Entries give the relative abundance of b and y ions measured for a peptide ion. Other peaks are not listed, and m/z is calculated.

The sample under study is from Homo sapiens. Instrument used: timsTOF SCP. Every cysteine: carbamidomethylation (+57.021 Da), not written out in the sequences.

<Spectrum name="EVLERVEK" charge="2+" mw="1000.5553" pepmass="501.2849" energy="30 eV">
<mz>229.118 342.202 471.245 531.325 627.346 660.367 773.452</mz>
<I>26 36 34 100 31 46 75</I>
<assignment>"b2" "b3" "b4" "y4" "b5" "y5" "y6"</assignment>
</Spectrum>

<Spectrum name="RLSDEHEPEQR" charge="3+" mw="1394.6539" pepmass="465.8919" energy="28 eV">
<mz>265.140 432.220 434.201 472.251 529.273 601.294 658.315 738.353 867.396</mz>
<I>90 57 100 52 38 96 61 73 64</I>
<assignment>"y4^2+" "y3" "b7^2+" "b4" "y4" "b5" "y5" "b6" "b7"</assignment>
</Spectrum>

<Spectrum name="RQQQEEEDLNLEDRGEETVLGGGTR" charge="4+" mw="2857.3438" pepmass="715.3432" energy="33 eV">
<mz>280.661 285.167 330.195 390.210 400.188 413.226 447.231 464.710 522.223 541.284 560.315 578.765 635.787 659.383 670.327 673.837 692.329 738.358 756.850 760.431 794.900 799.369 851.921 908.463 928.412 985.446 1018.516 1030.498 1043.439 1049.967 1150.025 1156.523</mz>
<I>21 22 19 47 25 16 100 19 24 22 68 17 32 11 28 18 19 14 26 16 32 9 16 21 11 14 6 13 20 14 15 2</I>
<assignment>"y6^2+" "b2" "y7^2+" "y4" "b6^2+" "b3" "y5" "b7^2+" "b8^2+" "b4" "y6" "b9^2+" "b10^2+" "y7" "b5" "y13^2+" "b11^2+" "y14^2+" "b12^2+" "y8" "y15^2+" "b6" "y16^2+" "y17^2+" "b7" "b16^2+" "y10" "y19^2+" "b8" "b17^2+" "b19^2+" "b9"</assignment>
</Spectrum>

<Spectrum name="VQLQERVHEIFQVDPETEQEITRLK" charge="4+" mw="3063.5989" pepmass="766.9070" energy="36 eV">
<mz>260.197 341.218 377.714 416.298 444.269 495.778 508.790 517.346 559.314 560.299 616.841 630.430 672.362 690.375 729.875 754.404 754.421 759.472 803.939 843.439 853.489 861.452 887.531 909.979 916.973 973.515 974.500 990.548 1016.573 1117.621 1232.675</mz>
<I>60 66 77 28 100 70 61 28 88 77 59 71 49 74 60 69 51 37 91 81 39 66 51 40 67 52 49 37 27 25 45</I>
<assignment>"y2" "b3" "b6^2+" "y3" "y7^2+" "b8^2+" "y8^2+" "y4" "y9^2+" "b9^2+" "b10^2+" "y5" "y11^2+" "b11^2+" "y12^2+" "b12^2+" "b6" "y6" "b13^2+" "y14^2+" "b7" "b14^2+" "y7" "b15^2+" "y15^2+" "y16^2+" "b16^2+" "b8" "y8" "y9" "b10"</assignment>
</Spectrum>

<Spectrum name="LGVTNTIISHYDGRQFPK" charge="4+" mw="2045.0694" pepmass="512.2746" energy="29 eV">
<mz>366.711 371.229 391.234 485.272 505.756 574.286 617.802 674.344 675.394 686.349 699.404 730.886 732.415 781.410 838.431 847.442 888.955 1010.505 1234.596</mz>
<I>71 52 20 41 15 50 100 89 33 50 32 66 43 55 95 22 32 33 29</I>
<assignment>"y6^2+" "b4" "y3" "b5" "y8^2+" "y9^2+" "y10^2+" "y11^2+" "y5" "b13^2+" "b7" "y12^2+" "y6" "y13^2+" "y14^2+" "y7" "y15^2+" "y8" "y10"</assignment>
</Spectrum>

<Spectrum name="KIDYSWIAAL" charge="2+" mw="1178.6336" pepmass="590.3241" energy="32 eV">
<mz>357.213 520.277 607.309 793.388 906.472 977.509 1048.546</mz>
<I>77 59 48 100 67 75 35</I>
<assignment>"b3" "b4" "b5" "b6" "b7" "b8" "b9"</assignment>
</Spectrum>

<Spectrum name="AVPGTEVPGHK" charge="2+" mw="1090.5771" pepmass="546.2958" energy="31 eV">
<mz>426.235 438.246 537.314 666.357 751.398 767.405 824.426 921.479</mz>
<I>39 94 63 65 23 69 100 27</I>
<assignment>"b5" "y4" "y5" "y6" "b8" "y7" "y8" "y9"</assignment>
</Spectrum>

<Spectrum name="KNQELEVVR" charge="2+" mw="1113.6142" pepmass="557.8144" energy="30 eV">
<mz>274.187 371.204 373.256 500.246 502.298 613.330 615.382 742.373 744.425 841.441 872.484 986.527</mz>
<I>100 14 68 75 58 45 56 89 74 66 38 55</I>
<assignment>"y2" "b3" "y3" "b4" "y4" "b5" "y5" "b6" "y6" "b7" "y7" "y8"</assignment>
</Spectrum>

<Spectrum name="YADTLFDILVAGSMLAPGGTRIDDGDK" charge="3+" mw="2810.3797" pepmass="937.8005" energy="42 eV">
<mz>350.135 451.182 549.215 711.335 830.902 936.978 939.446 993.520 1051.033 1181.110 1201.581 1289.147</mz>
<I>20 60 68 52 56 36 37 82 100 48 60 54</I>
<assignment>"b3" "b4" "y5" "b6" "y17^2+" "y19^2+" "b8" "y20^2+" "y21^2+" "y23^2+" "y12" "y25^2+"</assignment>
</Spectrum>

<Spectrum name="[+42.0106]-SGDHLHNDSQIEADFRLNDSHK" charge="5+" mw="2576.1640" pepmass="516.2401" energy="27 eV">
<mz>284.172 345.154 371.204 402.175 435.233 439.157 459.689 486.231 503.205 508.767 552.241 566.281 567.234 600.274 601.799 623.776 666.321 689.300 713.358 722.863 803.343 869.459 918.370 1005.402 1016.527 1133.461</mz>
<I>19 26 23 17 27 20 96 20 76 24 28 65 100 15 30 19 82 26 29 2 33 17 23 17 4 18</I>
<assignment>"y2" "b6^2+" "y3" "b7^2+" "y7^2+" "b4" "b8^2+" "y4" "b9^2+" "y8^2+" "b5" "y9^2+" "b10^2+" "y5" "y10^2+" "b11^2+" "y11^2+" "b6" "y6" "y12^2+" "b7" "y7" "b8" "b9" "y8" "b10"</assignment>
</Spectrum>